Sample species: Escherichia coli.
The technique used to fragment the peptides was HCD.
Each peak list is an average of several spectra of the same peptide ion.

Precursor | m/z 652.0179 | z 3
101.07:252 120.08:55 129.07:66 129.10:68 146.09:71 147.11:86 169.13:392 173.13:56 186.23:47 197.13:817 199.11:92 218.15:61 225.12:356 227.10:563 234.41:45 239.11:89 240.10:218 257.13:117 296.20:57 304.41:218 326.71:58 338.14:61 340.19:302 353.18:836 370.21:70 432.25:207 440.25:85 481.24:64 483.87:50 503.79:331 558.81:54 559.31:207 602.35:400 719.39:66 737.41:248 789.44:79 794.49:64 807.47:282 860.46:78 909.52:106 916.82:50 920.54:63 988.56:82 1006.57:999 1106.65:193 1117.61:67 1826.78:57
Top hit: Q(pyro)LQQPEIQPN(deam)AAHLALAK
Confidence: 0.99
Could also be: none
Cleavages seen: 9 of 17
Protein's organism: Escherichia coli
Ion assignments:
101.07 imm(Q)
129.10 y1-H2O
147.11 y1
197.13 a2
199.11 PE-CO internal
218.15 y2
225.12 b2
227.10 PE internal
257.13 QQ internal
326.71 y6++
340.19 PEI internal
353.18 b3
370.21 LQQ internal
481.24 b4
503.79 y10++
559.31 y11-NH3++
737.41 y14++
794.49 y8
909.52 y9
1006.57 y10
1117.61 y11-NH3